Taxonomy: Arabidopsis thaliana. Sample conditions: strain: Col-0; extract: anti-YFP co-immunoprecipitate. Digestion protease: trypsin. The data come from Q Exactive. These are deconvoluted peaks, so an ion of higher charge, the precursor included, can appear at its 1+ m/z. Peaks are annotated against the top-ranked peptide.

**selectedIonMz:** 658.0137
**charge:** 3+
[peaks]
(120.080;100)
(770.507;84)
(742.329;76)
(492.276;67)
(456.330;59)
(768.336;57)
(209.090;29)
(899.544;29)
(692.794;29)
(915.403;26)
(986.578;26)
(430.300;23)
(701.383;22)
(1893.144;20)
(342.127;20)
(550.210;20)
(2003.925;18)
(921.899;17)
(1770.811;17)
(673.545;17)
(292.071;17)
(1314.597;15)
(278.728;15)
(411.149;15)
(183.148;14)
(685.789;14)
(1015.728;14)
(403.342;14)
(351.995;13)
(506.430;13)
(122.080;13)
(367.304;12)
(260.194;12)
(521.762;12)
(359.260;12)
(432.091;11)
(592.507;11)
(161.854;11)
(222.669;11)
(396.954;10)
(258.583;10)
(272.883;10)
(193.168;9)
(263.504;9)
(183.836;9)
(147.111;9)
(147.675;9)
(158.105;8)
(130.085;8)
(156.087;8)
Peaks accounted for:
147.111,y1 +K
260.194,y2 +L
359.260,y3 +V
430.300,y4 +A
770.507,y7 +LNL
899.544,y8 +E
986.578,y9 +S
768.336,b7
915.403,b8 +F
130.085,y1-NH3
209.090,b2-H2O
550.210,b5-H2O
342.127,int PED
120.080,imm(F)
Plausible peptides:
- EPPEDSLFASELNLAVLK (99%)
Monoisotopic mass: 1971.0201 Da
Precursor error: -0.4 ppm
Bond coverage: 9 of 17